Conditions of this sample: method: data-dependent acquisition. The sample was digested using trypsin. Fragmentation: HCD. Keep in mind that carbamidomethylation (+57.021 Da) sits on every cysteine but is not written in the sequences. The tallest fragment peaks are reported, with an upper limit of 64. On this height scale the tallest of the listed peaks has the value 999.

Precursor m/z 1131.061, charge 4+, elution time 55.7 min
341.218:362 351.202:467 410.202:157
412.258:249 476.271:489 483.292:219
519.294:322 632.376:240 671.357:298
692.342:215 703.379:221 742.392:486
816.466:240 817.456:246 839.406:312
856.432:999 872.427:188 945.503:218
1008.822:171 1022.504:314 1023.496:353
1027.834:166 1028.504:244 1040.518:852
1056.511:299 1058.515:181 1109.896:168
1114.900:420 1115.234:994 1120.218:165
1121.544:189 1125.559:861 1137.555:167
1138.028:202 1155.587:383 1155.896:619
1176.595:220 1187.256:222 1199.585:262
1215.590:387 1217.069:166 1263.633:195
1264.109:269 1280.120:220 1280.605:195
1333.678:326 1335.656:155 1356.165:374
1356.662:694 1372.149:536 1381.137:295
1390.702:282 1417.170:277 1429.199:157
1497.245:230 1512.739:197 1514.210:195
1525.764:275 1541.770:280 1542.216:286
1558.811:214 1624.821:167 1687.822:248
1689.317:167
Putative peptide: unassigned
Observed mass: 4520.215 Da